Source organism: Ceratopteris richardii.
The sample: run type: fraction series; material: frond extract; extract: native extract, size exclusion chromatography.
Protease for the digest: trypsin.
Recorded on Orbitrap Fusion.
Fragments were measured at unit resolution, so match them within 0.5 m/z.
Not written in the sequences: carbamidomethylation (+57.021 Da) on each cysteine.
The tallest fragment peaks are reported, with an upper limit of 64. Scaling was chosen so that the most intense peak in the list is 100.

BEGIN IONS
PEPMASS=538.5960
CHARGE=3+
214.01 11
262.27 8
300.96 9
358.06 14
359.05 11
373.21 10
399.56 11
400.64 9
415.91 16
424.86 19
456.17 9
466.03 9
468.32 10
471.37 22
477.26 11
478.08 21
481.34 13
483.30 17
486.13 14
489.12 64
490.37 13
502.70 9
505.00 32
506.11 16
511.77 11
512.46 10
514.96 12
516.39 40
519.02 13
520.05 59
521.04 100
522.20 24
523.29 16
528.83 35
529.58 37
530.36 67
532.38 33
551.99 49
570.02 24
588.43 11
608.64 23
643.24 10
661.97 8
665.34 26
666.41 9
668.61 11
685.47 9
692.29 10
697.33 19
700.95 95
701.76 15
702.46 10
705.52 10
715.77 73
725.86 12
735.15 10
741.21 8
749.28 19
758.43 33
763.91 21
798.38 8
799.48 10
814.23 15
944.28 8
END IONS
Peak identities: y2+ +DK = 262.27; y8++ = 516.39; y9++ +A = 551.99; y10++ +L = 608.64; y11++ +N = 665.34; y12++ +A = 700.95; b2+ +VN = 214.01; b5+ +ANL = 512.46
Best candidate: VNANLAPYHDAWDK (prob. 0.98)
Modifications: none; Monoisotopic mass: 1612.7634 Da; Intensity explained: 19%; Bond coverage: 6 of 13; Measured neutral mass: 1612.766 Da; Residues the ladder does not order: V1-N2, P7-W12, D13-K14